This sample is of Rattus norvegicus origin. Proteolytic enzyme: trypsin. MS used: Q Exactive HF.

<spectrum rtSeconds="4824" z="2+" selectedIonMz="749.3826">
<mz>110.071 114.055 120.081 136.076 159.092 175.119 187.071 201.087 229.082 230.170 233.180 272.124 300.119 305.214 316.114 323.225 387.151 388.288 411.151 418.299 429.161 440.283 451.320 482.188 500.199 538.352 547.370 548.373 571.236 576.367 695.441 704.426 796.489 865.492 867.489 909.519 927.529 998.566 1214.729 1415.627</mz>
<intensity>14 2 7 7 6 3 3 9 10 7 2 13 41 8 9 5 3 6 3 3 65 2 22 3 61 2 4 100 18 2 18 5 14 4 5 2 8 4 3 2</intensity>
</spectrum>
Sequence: (+42.01)-ADAEAAMTFPK(+304.21) (prob. 99%)
Modified residues: acetylation on the N-terminus and a TMTpro tag on K11
Error: +0.1 ppm
Explained intensity: 84%
From protein: H/ACA ribonucleoprotein complex subunit DKC1 (Dkc1, P40615)
Residues: 2-12
Species: Rattus norvegicus
Order taken from the database: none
Labelled peaks:
114.055	b1
120.081	Imm-F
187.071	internal DA
201.087	a2
229.082	b2
272.124	a3
300.119	b3
305.214	whole tag
316.114	internal DAE
387.151	internal DAEA
411.151	b4-H2O
429.161	b4
451.320	y1
482.188	b5-H2O
500.199	b5
548.373	y2
571.236	b6
695.441	y3
796.489	y4
909.519	y5-H2O
927.529	y5
998.566	y6